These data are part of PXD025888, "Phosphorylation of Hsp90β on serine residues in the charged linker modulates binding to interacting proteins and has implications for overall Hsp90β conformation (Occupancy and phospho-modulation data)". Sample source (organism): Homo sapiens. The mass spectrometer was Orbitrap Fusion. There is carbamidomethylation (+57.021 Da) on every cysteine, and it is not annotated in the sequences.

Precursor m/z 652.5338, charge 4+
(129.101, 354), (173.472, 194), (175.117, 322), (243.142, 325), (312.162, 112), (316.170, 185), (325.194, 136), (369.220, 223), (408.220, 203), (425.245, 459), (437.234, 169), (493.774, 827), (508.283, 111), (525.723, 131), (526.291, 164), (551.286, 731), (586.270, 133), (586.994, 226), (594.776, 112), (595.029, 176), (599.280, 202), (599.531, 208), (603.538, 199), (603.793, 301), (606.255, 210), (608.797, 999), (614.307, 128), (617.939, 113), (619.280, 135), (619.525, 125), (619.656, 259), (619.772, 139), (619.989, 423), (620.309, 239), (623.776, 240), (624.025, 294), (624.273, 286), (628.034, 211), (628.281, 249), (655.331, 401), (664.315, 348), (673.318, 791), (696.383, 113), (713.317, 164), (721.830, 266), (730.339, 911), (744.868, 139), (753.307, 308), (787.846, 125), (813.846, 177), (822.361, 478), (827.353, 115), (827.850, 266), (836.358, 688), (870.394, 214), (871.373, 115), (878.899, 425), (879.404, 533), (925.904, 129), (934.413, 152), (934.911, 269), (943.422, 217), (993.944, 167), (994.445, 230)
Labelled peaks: 175.12 is y1 +R | 316.17 is y4++ +YHR | 437.23 is y6++ +LE | 493.77 is y7++ +L | 551.29 is y8++ +D | 608.80 is y9++ +D | 673.32 is y10++ +E | 730.34 is y11++ +N | 787.85 is y12++ +D | 243.14 is b2 +KN | 624.27 is b5 +S[Phospho]IT | 753.31 is b6 +E | 614.31 is y4-NH3 | 664.32 is y10-H2O++ | 721.83 is y11-NH3++ | 822.36 is y13-H3PO4++ | 878.90 is y14-H3PO4++ | 943.42 is y15-H3PO4++ | 993.94 is y16-H3PO4++ | 312.16 is b3-H3PO4 | 425.25 is b4-H3PO4 | 526.29 is b5-H3PO4 | 606.26 is b5-H2O | 655.33 is b6-H3PO4 | 525.72 is b9-H3PO4++ | 628.03 is parent-H3PO4++++ | 586.27 is EYHR internal | 628.28 is parent-H3PO4++++ M+1 | 879.40 is y14-H3PO4++ M+1 | 994.45 is y16-H3PO4++ M+1
Potential peptides:
  KNS[Phospho]ITEIS[Phospho]DNEDDLLEYHRR (confidence 0.99)
Modified residues: phosphorylation on S3 and phosphorylation on S8
Elemental formula: C102H165N31O45P2
Precursor error: +0.4 ppm
Intensity explained: 60%
Species: Homo sapiens
Residues the ladder does not order: K1-N2, S3-T5, I7-S8, L15-E16, Y17-R19